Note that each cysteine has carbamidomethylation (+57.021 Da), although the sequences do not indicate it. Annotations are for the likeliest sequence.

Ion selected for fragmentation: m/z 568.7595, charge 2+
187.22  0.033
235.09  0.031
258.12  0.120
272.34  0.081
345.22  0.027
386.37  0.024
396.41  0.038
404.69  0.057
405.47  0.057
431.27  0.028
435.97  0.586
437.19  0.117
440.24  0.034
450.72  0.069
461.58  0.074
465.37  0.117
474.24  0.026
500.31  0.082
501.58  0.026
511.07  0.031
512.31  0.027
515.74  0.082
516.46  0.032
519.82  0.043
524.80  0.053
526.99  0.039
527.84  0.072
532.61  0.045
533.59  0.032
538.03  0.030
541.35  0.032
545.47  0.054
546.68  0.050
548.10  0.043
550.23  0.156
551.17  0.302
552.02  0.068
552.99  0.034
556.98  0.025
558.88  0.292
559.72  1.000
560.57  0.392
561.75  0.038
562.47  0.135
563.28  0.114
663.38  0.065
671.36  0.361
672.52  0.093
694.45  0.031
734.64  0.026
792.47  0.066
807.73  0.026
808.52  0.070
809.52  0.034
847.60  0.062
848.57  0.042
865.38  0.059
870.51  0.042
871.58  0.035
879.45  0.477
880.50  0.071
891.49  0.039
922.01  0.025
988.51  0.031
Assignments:
mz,ion
272.34,y2
386.37,y3
500.31,y4
663.38,y5
792.47,y6
879.45,y7
440.24,y7++
258.12,b2
345.22,b3
474.24,b4
865.38,b7
559.72,precursor-H2O++
880.50,y7 13C
Best candidate: AWSEYNNPR 0.99
PTMs: none | Precursor mass error: -0.2 ppm | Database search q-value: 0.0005 | Precursor neutral mass: 1135.504 Da | Residues the ladder does not order: A1-W2, P8-R9

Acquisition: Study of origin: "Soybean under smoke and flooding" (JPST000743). Sample details: organism: Glycine max. Proteins were proteolysed with trypsin. The mass spectrometer used for acquisition was LTQ Orbitrap. Fragments were measured at unit resolution, so match them within 0.5 m/z.